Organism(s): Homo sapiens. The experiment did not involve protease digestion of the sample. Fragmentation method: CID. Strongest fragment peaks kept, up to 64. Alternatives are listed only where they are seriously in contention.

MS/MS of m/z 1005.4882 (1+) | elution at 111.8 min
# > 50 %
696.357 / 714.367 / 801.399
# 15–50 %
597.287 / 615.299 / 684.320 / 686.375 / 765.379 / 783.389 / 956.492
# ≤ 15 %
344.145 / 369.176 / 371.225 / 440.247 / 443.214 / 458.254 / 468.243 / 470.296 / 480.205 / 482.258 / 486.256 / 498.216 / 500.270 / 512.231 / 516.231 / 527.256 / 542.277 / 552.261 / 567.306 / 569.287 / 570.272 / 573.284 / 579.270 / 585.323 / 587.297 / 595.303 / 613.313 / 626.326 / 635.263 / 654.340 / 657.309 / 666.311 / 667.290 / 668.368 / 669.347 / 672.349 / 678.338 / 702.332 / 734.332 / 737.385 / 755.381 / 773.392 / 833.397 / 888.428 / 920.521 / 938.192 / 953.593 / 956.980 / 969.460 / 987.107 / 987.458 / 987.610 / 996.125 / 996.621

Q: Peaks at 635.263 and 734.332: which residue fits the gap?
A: It works out to 99.069, which fits valine (V) (residue mass 99.068).

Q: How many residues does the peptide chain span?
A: 9 residues long.

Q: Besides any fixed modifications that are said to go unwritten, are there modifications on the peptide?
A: No modification to report.

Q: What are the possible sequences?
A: TAVVEDVSW
Chance of being right: 0.99

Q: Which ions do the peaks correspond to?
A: b7 (714.367), b8 (801.399), b7-18 (696.357), b6 (615.299), b8-18 (783.389), b6-18 (597.287), y6 (734.332), y5 (635.263), VVED internal (443.214), b5 (500.270), VED internal (344.145), b5-18 (482.258), y7 (833.397), b4 (371.225)

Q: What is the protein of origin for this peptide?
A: Histone-binding protein RBBP4 (RBBP4, Q09028), residues 227 to 235.